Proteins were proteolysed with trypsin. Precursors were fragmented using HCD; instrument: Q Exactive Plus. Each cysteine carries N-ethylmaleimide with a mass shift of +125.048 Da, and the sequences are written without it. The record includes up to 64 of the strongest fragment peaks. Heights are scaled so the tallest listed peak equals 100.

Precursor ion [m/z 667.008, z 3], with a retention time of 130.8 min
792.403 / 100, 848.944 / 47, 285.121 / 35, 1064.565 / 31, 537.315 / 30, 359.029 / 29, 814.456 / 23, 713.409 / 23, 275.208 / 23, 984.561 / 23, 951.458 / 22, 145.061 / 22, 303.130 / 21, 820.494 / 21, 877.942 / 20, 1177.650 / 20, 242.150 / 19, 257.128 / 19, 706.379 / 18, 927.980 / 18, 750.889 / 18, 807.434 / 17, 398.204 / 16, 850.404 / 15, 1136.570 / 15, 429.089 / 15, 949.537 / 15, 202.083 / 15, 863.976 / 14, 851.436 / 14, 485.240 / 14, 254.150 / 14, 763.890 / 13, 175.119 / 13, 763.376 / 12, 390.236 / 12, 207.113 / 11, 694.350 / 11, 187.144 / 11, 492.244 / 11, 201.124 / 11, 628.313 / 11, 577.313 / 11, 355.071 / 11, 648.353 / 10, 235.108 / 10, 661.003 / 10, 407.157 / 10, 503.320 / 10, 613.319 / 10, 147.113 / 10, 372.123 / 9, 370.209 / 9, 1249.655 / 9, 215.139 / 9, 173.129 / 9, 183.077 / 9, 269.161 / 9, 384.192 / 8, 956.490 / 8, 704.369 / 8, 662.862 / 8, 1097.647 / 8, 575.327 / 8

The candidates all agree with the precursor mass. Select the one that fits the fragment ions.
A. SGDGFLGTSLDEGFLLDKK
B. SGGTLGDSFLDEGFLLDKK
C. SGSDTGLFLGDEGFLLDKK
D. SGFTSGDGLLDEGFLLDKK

SGGTLGDSFLDEGFLLDKK, option B. How many b and y ions does each candidate match? 11 for A, 18 for B, 10 for C and 11 for D.

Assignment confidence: high, 99%
Labelled peaks:
mz,ion
145.061,b2
147.113,y1
187.144,internal TL-28
202.083,b3
207.113,internal SF-28
215.139,internal TL
235.108,internal SF
275.208,y2
285.121,b4-18
303.130,b4
390.236,y3
398.204,b5-18
407.157,internal GDSF
503.320,y4
661.003,p-18^3
662.862,y11^2
706.379,y12^2
763.890,y13^2
792.403,y14^2
820.494,y7
848.944,y15^2
927.980,y17^2
949.537,y8
956.490,y18^2
1064.565,y9
1177.650,y10